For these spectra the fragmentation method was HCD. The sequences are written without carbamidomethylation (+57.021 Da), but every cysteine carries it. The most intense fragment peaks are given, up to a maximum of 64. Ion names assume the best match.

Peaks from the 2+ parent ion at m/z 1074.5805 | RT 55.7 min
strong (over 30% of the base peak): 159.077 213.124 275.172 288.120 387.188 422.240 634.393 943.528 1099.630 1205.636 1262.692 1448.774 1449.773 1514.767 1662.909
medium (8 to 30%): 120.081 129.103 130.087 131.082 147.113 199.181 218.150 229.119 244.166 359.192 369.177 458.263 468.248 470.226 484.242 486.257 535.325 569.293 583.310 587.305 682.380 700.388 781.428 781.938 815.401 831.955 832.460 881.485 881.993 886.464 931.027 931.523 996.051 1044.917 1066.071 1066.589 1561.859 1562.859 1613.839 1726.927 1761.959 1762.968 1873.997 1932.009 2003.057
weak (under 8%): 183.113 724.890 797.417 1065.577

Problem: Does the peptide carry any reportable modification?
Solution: No, there is none to report.

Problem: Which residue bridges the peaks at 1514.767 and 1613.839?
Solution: A residue mass of 99.068, that of valine (V), matches the observed gap of 99.072.

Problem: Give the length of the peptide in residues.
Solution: The peptide is 19 residues long.

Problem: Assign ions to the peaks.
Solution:
147.113 → y1 +K
218.150 → y2 +A
275.172 → y3 +G
422.240 → y4 +F
535.325 → y5 +L
634.393 → y6 +V
943.528 → y9 +PPD
1099.630 → y10 +R
1262.692 → y11 +Y
1448.774 → y12 +W
724.890 → y12++
1561.859 → y13 +L
781.428 → y13++
1662.909 → y14 +T
831.955 → y14++
1761.959 → y15 +V
881.485 → y15++
931.027 → y16++ +V
159.077 → b2 +SA
288.120 → b3 +E
387.188 → b4 +V
486.257 → b5 +V
587.305 → b6 +T
700.388 → b7 +L
886.464 → b8 +W
1205.636 → b10 +YR
1514.767 → b13 +PPD
1613.839 → b14 +V
1726.927 → b15 +L
1873.997 → b16 +F
129.103 → y1-H2O
130.087 → y1-NH3
369.177 → b4-H2O
468.248 → b5-H2O
569.293 → b6-H2O
682.380 → b7-H2O
131.082 → a2
359.192 → a4
458.263 → a5
1065.577 → p-H2O++
1066.071 → p-NH3++
229.119 → internal-EV
120.081 → imm. F
832.460 → y14++ 13C
881.993 → y15++ 13C
931.523 → y16++ 13C
1449.773 → y12 13C
1562.859 → y13 13C
1762.968 → y15 13C

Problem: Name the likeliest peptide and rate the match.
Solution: SAEVVTLWYRPPDVLFGAK (high)

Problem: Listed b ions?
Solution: b2, b3, b4, b5, b6, b7, b8, b10, b13, b14, b15 and b16.

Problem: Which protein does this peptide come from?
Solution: Cyclin-dependent kinase 5 (CDK5, Q00535), residues 159 to 177.

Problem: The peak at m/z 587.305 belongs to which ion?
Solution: The signal at m/z 587.305 corresponds to b6, namely the first 6 residues (SAEVVT), charge 1+.